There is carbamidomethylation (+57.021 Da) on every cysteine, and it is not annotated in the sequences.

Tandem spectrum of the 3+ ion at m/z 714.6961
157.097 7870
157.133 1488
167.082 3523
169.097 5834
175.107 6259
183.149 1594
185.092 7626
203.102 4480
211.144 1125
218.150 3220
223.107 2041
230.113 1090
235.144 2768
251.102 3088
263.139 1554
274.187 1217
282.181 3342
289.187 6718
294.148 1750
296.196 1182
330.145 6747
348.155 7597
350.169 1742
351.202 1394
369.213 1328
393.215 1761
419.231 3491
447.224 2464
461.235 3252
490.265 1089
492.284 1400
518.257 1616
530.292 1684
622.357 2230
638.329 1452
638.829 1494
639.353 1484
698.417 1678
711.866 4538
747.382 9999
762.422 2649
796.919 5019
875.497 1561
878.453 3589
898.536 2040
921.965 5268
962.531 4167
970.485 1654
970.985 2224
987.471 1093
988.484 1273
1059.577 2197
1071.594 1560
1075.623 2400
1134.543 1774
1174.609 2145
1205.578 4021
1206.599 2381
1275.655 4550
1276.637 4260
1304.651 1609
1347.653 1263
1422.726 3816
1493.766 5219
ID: TTPSYVAFTDTERLVGDAAK
How sure: 50%
Peak assignments: y14++ = 747.382; internal VG = 157.097; b2-H2O = 185.092; internal PSY = 348.155; internal PSY-H2O = 330.145; y3 = 289.187; a2 = 175.107; y17++ = 921.965; y14 = 1493.766; y15++ = 796.919; y12 = 1275.655; y13++ = 711.866; b2 = 203.102; y13 = 1422.726; y16++ = 878.453; internal VAFT = 419.231; y5 = 461.235; y2 = 218.150; internal SY = 251.102; internal YV-CO = 235.144; internal PSYV = 447.224; y18++ isotope = 970.985; y10 = 1059.577; y11 = 1174.609; internal SY-CO = 223.107; internal SYV = 350.169; y10++ = 530.292; y18++ = 970.485; internal PSYVA = 518.257; internal YV = 263.139; y12++ isotope = 638.829; y12++ = 638.329
Looks chimeric with: LAPALSLGNVVVM(ox)K, 2+, precursor 714.42. Ions: b3 = 282.181; y2 = 294.148; y3 = 393.215; y4 = 492.284; y7 = 762.422; y8 = 875.497; y9 = 962.531; y10 = 1075.623

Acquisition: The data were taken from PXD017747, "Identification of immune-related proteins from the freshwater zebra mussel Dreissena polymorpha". In terms of species, the sample is from Dreissena polymorpha. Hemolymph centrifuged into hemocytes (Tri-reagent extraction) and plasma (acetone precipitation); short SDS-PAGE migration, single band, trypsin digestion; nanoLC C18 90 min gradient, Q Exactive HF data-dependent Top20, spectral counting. Proteolysis: trypsin. MS/MS acquired on Q Exactive HF.